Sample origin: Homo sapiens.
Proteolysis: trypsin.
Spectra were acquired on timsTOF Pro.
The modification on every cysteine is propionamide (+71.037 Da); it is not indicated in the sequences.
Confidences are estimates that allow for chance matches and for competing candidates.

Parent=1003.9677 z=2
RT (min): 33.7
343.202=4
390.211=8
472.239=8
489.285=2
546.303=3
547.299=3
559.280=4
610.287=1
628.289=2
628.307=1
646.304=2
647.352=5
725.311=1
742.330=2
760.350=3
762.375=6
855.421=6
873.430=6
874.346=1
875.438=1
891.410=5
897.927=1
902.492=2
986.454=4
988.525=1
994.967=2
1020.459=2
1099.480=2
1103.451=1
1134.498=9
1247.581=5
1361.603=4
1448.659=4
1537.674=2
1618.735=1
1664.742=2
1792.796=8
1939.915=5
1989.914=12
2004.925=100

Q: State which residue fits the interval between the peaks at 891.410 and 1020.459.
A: The gap comes to 129.049. The residue that fits is glutamate (E), residue mass 129.043.

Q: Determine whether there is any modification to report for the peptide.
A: No, none to report.

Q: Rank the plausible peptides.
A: TIQESSNLNEEDTGVTNR
Estimated probability: 0.99

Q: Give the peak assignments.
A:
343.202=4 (b3+)
390.211=8 (y3+)
472.239=8 (b4+)
489.285=2 (y4+)
546.303=3 (y5+)
547.299=3 (n/a)
559.280=4 (b5+)
610.287=1 (n/a)
628.289=2 (b6-H2O+)
628.307=1 (n/a)
646.304=2 (b6+)
647.352=5 (y6+)
725.311=1 (n/a)
742.330=2 (b7-H2O+)
760.350=3 (b7+)
762.375=6 (y7+)
855.421=6 (b8-H2O+)
873.430=6 (b8+)
874.346=1 (n/a)
875.438=1 (n/a)
891.410=5 (y8+)
897.927=1 (n/a)
902.492=2 (n/a)
986.454=4 (n/a)
988.525=1 (n/a)
994.967=2 (precursor-H2O++)
1020.459=2 (y9+)
1099.480=2 (b10-NH3+)
1103.451=1 (n/a)
1134.498=9 (y10+)
1247.581=5 (y11+)
1361.603=4 (y12+)
1448.659=4 (y13+)
1537.674=2 (n/a)
1618.735=1 (n/a)
1664.742=2 (y15+)
1792.796=8 (y16+)
1939.915=5 (n/a)
1989.914=12 (n/a)
2004.925=100 (n/a)